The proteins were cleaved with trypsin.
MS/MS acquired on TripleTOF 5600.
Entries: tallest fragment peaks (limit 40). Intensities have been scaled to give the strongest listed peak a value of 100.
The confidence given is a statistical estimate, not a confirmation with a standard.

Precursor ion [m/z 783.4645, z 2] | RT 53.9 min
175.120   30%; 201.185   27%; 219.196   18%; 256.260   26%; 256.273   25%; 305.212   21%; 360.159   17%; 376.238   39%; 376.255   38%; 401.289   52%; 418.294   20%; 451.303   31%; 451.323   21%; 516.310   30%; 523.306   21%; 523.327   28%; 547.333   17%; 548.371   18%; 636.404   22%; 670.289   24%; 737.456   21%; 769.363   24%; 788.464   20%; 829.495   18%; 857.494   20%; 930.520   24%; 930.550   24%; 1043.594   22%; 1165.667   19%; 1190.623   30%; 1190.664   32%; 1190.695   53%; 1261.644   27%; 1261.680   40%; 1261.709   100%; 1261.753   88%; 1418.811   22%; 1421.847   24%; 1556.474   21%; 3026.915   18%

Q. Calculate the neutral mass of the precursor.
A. The calculation (m/z − 1.00728) × 2 returns 1564.914 Da.

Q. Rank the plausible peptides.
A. (itraq8)-AFLTLAEDILR
Confidence: 99%
Alternative assignments: none

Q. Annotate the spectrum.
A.
175.120,y1+
305.212,whole tag
376.255,b1+
401.289,y3+
516.310,y4+
523.327,b2+
636.404,b3+
737.456,b4+
930.520,y8+
1043.594,y9+
1190.664,y10+